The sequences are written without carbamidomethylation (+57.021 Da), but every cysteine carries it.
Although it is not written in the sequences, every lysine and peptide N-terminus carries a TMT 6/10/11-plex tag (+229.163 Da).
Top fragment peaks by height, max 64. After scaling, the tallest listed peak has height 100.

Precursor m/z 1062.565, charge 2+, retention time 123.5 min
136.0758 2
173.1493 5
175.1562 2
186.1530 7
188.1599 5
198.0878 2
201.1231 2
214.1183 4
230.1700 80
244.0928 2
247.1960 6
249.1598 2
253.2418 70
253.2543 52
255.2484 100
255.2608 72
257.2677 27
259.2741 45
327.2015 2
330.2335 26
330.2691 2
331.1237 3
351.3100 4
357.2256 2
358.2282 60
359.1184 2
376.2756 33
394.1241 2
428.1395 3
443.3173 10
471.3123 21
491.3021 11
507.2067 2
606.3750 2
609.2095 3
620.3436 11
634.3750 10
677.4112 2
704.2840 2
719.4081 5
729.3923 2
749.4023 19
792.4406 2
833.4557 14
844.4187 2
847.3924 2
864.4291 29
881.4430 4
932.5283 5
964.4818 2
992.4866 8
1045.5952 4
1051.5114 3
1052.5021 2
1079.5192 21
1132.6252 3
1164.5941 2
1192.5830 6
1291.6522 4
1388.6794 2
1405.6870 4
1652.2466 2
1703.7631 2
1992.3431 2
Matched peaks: y1 +K 376.2756 | y2 +D 491.3021 | y3 +E 620.3436 | y4 +V 719.4081 | y5 +N 833.4557 | y6 +V 932.5283 | b1 +Q 358.2282 | b2 +I 471.3123 | b3 +Y 634.3750 | b4 +D 749.4023 | b5 +D 864.4291 | b6 +Q 992.4866 | b7 +S 1079.5192 | b10-NH3 1388.6794 | a1 330.2335 | a2 443.3173 | a3 606.3750 | int LVN 327.2015 | int DQS 331.1237 | int DDQ 359.1184 | int YDD 394.1241 | int IYDD 507.2067 | imm(Y) 136.0758 | tag ion 230.1700
Candidate sequences:
#1 QIYDDQSLVNVEDK (confidence 99%)
Modifications: only the fixed ones; Molecular formula: C87[13C]8H152N20[15N]2O32; Calculated mass: 2123.1152 Da; Cleavages seen: 13 of 13; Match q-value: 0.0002; Species: Mytilus galloprovincialis; Order not shown by the fragments: none

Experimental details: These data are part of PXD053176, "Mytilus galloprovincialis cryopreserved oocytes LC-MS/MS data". The sample analysed here came from Mytilus galloprovincialis. Protein extraction, acetone precipitation, TCEP reduction, iodoacetamide alkylation, trypsin digestion, TMT10plex labelling, multiplexing and pre-fractionation into 8 fractions; LC-ESI-MS/MS on an LTQ Orbitrap Elite. Conditions of this sample: material: oocytes; multiplexed conditions: seawater control, DMSO 1.5 M, ethylene glycol 1.5 M, each cryoprotectant with flash freezing or monitored slow freezing; fraction: 3. Enzyme used for proteolysis: trypsin. Measurements were performed with LTQ Orbitrap Elite as the instrument.